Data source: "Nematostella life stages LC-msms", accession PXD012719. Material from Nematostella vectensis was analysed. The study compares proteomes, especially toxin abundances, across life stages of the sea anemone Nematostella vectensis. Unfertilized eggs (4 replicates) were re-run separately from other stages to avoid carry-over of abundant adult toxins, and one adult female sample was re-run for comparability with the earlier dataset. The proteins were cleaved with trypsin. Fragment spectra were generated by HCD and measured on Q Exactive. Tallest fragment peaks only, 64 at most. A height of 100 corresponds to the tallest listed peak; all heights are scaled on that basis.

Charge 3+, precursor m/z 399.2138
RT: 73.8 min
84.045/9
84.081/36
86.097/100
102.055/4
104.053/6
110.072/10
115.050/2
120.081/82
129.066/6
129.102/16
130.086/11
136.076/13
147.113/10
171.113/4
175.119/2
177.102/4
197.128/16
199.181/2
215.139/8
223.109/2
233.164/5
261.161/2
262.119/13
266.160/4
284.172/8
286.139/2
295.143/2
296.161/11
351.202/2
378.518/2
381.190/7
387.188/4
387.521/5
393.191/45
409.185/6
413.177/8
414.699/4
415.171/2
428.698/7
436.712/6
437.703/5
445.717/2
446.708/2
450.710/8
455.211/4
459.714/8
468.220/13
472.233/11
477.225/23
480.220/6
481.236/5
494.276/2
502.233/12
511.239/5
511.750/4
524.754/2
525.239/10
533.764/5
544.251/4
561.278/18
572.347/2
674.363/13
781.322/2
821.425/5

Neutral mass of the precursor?
Result 1194.620 Da; calc: (m/z − 1.00728) × 3.

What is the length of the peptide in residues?
10 residues long.

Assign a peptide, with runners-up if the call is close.
1. IGGFFIYNHK, probability 99%

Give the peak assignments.
84.081,imm. K-NH3
86.097,imm. L/I
110.072,imm. H
115.050,int. GG
120.081,imm. F
129.102,y1-H2O
130.086,y1-NH3
136.076,imm. Y
147.113,y1
171.113,b2
233.164,int. FI-CO
261.161,int. FI
262.119,int. GGF
266.160,y2-H2O
284.172,y2
295.143,int. FF
381.190,y3-NH3
409.185,int. GGFF
415.171,int. YNH
544.251,y4-NH3
561.278,y4
674.363,y5
821.425,y6

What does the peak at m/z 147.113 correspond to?
m/z 147.113 = y1; the last residue (K), charge 1+.

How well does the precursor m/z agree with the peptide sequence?
+0.8 ppm, based on a calculated m/z of 399.2135.